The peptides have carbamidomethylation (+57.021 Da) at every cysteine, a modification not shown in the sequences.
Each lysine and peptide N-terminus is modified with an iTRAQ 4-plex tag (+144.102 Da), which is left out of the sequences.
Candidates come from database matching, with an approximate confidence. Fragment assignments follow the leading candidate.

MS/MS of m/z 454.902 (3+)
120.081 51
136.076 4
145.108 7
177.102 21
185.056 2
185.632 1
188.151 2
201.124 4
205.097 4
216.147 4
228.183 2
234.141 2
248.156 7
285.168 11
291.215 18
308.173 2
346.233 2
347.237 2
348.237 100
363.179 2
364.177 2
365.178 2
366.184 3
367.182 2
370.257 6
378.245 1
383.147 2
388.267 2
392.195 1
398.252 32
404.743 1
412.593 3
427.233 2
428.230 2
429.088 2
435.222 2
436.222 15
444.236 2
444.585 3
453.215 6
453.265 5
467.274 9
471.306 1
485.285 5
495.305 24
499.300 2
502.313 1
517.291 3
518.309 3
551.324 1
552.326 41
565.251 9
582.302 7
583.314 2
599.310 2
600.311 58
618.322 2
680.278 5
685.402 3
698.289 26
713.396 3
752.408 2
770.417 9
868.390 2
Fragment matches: 291.215 is y1, 348.237 is y2, 495.305 is y3, 248.156 is y3^2, 552.326 is y4, 216.147 is b1, 383.147 is b2, 698.289 is b5, 868.390 is b7, 285.168 is b2-98, 398.252 is b3-98, 485.285 is b4-98, 565.251 is b4-18, 600.311 is b5-98, 680.278 is b5-18, 713.396 is b6-98, 770.417 is b7-98, 188.151 is a1, 177.102 is internal GF-28, 201.124 is internal LS, 205.097 is internal GF, 120.081 is F immonium, 145.108 is cleaved tag
Top hit: AS[Phospho]LSDIGFGK - 99%
Calculated mass: 1361.6836 Da | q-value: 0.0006

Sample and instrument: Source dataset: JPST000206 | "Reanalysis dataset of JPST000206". The sample under study is from Homo sapiens. Quantitative phosphoproteomics comparing a metastatic clone of the colorectal cancer cell line HCT116 with its non-metastatic parent clone. Experimental condition: strain: HCT116; material: cells; extract: IMAC phosphopeptide enrichment; itraq mix: metastatic clone (116, 117) and non-metastatic parent clone (114, 115). Protease for the digest: trypsin. Acquisition was done on LTQ Orbitrap Velos.